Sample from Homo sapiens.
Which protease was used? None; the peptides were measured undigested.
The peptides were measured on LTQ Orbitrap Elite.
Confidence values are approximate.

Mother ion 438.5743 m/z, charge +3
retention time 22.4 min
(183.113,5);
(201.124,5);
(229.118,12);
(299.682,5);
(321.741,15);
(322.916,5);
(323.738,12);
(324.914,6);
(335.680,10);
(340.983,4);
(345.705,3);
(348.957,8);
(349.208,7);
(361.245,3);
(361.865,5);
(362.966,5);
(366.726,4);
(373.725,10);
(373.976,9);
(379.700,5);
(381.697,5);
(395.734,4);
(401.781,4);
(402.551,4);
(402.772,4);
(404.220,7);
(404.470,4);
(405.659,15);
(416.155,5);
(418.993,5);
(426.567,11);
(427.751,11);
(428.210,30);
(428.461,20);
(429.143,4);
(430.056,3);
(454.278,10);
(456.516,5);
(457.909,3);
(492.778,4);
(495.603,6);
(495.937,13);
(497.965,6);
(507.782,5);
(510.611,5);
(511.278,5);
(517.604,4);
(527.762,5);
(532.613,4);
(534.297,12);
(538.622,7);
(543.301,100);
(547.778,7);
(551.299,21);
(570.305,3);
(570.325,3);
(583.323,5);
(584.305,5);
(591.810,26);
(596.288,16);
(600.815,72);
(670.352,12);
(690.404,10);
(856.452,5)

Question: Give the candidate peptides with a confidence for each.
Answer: LDTKSVSEGHLK (0.99)

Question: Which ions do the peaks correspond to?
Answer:
- y_4, 454.278
- y_5, 583.323
- y_6, 670.352
- y_6^2, 335.680
- y_8, 856.452
- y_9^2, 492.778
- y_10^2, 543.301
- y_11^2, 600.815
- b_2, 229.118
- b_10^2, 527.762
- b_11^2, 584.305
- y_10-H2O^2, 534.297
- y_11-H2O^2, 591.810
- a_2, 201.124

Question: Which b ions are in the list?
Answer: b2, b10 and b11.

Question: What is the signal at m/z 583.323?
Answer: At m/z 583.323: y_5, corresponding to the last 5 residues (EGHLK), charge 1+.

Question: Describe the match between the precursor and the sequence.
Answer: Error +1.8 ppm vs. calculated m/z 438.5735.